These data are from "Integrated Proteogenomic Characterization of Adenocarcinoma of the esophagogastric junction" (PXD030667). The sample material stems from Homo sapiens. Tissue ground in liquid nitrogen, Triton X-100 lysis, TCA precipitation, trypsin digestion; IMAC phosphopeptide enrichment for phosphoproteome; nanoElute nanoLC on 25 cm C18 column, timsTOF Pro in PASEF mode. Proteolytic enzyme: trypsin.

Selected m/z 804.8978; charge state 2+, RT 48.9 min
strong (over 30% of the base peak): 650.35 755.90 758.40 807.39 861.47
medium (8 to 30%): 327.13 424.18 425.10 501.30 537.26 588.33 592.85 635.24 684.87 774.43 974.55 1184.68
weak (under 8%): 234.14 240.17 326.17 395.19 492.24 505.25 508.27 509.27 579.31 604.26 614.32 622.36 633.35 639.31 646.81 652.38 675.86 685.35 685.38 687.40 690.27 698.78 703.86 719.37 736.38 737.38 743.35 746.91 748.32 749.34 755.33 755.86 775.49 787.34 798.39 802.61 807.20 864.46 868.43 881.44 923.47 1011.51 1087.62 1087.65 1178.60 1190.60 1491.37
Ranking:
1. AAS(ph)DPLLSSVSPAVSK (prob. 0.99)
Modified residues: phosphorylation on S3; Elemental formula: C66H114N17O27P; Theoretical neutral mass: 1607.7808 Da; Precursor error: +0.2 ppm; Bonds covered: 10 of 15; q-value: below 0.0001; Neutral mass: 1607.781 Da; Order not shown by the fragments: A1-S3, P12-V14, S15-K16
Fragment matches:
y2+: 234.14
internal-DPL: 326.17
b4-H3PO4+: 327.13
b5-H3PO4+: 424.18
b4+: 425.10
y5+: 501.30
b6-H3PO4+: 537.26
y6+: 588.33
y12++: 592.85
b6+: 635.24
y13++: 650.35
y14-H3PO4++: 684.87
y7+: 687.40
b8-H3PO4+: 737.38
b7+: 748.32
p-H3PO4++: 755.90
y8+: 774.43
y9+: 861.47
b10-H3PO4+: 923.47
y10+: 974.55
y11+: 1087.62
b13-H3PO4+: 1178.60
y12+: 1184.68